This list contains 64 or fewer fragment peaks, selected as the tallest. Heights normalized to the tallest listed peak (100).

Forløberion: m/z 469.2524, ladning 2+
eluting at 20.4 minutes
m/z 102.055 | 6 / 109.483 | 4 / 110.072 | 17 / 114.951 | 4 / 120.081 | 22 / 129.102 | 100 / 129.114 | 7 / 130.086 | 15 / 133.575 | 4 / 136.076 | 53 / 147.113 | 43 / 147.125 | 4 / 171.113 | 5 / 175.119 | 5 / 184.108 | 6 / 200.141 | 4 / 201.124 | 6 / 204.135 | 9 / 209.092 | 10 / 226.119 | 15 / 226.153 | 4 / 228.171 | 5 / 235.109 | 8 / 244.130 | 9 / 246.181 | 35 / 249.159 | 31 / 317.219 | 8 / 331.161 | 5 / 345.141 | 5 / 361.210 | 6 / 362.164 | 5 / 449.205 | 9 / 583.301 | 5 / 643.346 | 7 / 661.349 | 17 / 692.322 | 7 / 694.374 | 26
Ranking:
* DKSFVDVK (confidence 98%)
Calculated mass: 936.4916 Da; Matched intensity: 56%; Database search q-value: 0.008
Assigned peaks:
- Imm-F, 120.08
- y1-H2O, 129.10
- y1-NH3, 130.09
- y1, 147.11
- b2-H2O, 226.12
- y2-H2O, 228.17
- b2, 244.13
- y2, 246.18
- b3, 331.16
- y3, 361.21
- int. SFVD, 449.21
- b6, 692.32
- y6, 694.37

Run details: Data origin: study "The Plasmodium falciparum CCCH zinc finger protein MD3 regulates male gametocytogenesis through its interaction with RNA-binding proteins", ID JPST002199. Digestion of the proteins employed trypsin. Fragmentation = HCD.